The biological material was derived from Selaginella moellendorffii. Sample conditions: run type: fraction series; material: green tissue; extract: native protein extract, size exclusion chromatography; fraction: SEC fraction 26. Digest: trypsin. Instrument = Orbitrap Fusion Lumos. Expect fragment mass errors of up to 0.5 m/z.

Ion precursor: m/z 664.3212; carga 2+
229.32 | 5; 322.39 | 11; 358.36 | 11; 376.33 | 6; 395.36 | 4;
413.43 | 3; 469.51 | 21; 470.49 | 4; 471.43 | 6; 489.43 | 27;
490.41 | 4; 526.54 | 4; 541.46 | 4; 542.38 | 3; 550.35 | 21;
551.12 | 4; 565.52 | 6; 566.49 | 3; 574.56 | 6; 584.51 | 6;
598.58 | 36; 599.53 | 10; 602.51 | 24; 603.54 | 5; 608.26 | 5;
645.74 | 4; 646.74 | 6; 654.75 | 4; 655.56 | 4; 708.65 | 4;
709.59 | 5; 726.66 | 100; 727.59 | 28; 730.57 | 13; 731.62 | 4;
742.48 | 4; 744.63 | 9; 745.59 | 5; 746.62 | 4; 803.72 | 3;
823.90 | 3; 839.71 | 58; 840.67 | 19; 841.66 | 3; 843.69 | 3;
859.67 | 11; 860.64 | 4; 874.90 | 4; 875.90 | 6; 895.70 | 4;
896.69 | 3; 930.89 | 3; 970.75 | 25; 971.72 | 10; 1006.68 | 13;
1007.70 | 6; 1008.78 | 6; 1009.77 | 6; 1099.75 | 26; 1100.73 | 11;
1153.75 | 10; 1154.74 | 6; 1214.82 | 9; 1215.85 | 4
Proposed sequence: IDEMIQEFFR
Reliability: 99%
Modified residues: none; Calculated mass: 1326.6278 Da; Precursor mass error: +0.0 ppm; Backbone bonds with an ion: 9 of 9; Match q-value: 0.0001; Observed mass: 1326.628 Da; Stretches of unproven order: none
Annotation: 229.32: b2, 322.39: y2, 358.36: b3, 469.51: y3, 470.49: y3 iso1, 471.43: b4-H2O, 489.43: b4, 490.41: b4 iso1, 550.35: y8^2, 574.56: a5, 584.51: b5-H2O, 598.58: y4, 599.53: y4 iso1, 602.51: b5, 603.54: b5 iso1, 708.65: y5-H2O, 709.59: y5-NH3, 726.66: y5, 727.59: y5 iso1, 730.57: b6, 731.62: b6 iso1, 839.71: y6, 840.67: y6 iso1, 859.67: b7, 860.64: b7 iso1, 970.75: y7, 971.72: y7 iso1, 1006.68: b8, 1007.70: b8 iso1, 1099.75: y8, 1100.73: y8 iso1, 1153.75: b9, 1154.74: b9 iso1, 1214.82: y9, 1215.85: y9 iso1